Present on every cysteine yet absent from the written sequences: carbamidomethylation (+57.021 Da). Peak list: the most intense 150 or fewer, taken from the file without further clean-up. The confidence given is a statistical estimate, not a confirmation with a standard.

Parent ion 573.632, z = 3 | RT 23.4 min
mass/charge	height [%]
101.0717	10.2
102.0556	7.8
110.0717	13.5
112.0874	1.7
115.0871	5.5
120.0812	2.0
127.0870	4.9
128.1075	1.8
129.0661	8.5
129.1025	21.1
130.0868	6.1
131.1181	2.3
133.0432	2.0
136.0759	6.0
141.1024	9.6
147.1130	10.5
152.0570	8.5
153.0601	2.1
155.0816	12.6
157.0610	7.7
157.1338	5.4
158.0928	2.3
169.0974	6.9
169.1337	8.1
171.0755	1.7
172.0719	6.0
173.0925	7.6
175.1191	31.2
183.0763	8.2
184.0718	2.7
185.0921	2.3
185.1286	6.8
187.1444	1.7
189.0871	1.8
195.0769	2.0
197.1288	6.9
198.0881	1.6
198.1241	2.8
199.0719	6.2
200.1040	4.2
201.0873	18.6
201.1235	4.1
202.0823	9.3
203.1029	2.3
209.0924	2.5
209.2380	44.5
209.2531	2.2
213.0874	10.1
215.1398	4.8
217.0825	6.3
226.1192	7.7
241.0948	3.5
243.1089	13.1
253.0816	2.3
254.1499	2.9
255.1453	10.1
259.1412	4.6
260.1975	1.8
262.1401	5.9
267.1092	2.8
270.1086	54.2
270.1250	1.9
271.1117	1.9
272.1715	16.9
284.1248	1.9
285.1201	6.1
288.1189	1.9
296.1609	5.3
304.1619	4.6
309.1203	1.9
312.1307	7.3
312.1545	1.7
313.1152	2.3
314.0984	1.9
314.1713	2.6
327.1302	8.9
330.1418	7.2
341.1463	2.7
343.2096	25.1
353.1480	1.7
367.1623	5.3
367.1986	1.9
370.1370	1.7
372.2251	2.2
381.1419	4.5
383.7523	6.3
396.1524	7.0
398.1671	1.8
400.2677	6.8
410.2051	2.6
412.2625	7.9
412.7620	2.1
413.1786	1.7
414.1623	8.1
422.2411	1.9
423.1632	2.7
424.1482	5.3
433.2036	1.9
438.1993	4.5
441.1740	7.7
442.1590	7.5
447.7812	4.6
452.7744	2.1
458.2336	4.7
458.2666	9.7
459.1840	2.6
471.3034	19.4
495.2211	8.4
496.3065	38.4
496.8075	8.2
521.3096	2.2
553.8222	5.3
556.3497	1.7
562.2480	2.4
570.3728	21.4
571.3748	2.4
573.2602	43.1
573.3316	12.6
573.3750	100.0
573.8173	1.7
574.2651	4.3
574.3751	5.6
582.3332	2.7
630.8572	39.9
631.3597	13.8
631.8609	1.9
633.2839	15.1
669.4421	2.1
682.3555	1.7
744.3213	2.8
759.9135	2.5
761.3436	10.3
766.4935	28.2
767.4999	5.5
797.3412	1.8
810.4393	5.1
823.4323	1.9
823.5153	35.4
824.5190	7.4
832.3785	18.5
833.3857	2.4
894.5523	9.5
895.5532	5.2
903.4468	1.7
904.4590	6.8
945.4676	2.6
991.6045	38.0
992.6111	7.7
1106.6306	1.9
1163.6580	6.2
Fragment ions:
- 175.12: y1+ +R
- 272.17: y2+ +P
- 400.27: y3+ +K
- 471.30: y4+ +A
- 570.37: y5+ +V
- 669.44: y6+ +V
- 766.49: y7+ +P
- 383.75: y7++
- 823.52: y8+ +G
- 412.26: y8++
- 894.55: y9+ +A
- 447.78: y9++
- 991.60: y10+ +P
- 496.31: y10++
- 1106.63: y11+ +D
- 553.82: y11++
- 1163.66: y12+ +G
- 582.33: y12++
- 630.86: y13++ +P
- 129.07: b2+ +AG
- 243.11: b3+ +N
- 330.14: b4+ +S
- 459.18: b5+ +E
- 158.09: y1-NH3+
- 255.15: y2-NH3+
- 312.13: b4-H2O+
- 313.12: b4-NH3+
- 441.17: b5-H2O+
- 442.16: b5-NH3+
- 101.07: a2+
- 127.09: internal PG-CO
- 141.10: internal PA-CO
- 155.08: internal PG
- 169.10: internal PA
- 169.13: internal PV-CO
- 172.07: internal GN
- 184.07: internal NS-H2O
- 185.09: internal DP-CO
- 189.09: internal SE-CO
- 197.13: internal PV
- 199.07: internal SE-H2O
- 202.08: internal NS
- 213.09: internal DP
- 217.08: internal SE
- 226.12: internal PAG
- 254.15: internal GPV
- 270.11: internal PGD
- 284.12: internal EPG
- 341.15: internal GDPA
- 367.16: internal PGDP
- 422.24: internal PAGPV
- 438.20: internal PGDPA
- 495.22: internal PGDPAG
- 521.31: internal PAGPVV
- 102.06: imm. E
- 112.09: imm. R-NH3
- 271.11: internal PGD isotope
- 412.76: y8++ isotope
- 496.81: y10++ isotope
- 571.37: y5+ isotope
- 631.36: y13++ isotope
- 631.86: y13++ 2nd isotope
- 767.50: y7+ isotope
- 824.52: y8+ isotope
- 895.55: y9+ isotope
- 992.61: y10+ isotope
Proposed peptide: AGNSEPGDPAGPVVAKPR, near certain
PTMs: none | Calculated mass: 1717.8747 Da | Share of listed intensity explained: 52% | Backbone bonds with an ion: 16 of 17 | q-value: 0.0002
Probably co-isolated: EALAQAEEER [z=2] - b2+ 201.09, y2+ 304.16, b3+ 314.17, y3+ 433.20, y4+ 562.25, y5+ 633.28, y6+ 761.34, y7+ 832.38, y8+ 945.47

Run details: The sample derives from Macrostomum lignano. The sample: strain: DV1; material: tail tissue; extract: deglycosylated. Proteins were cut into peptides with trypsin. Instrument: Q Exactive (fragmentation by HCD).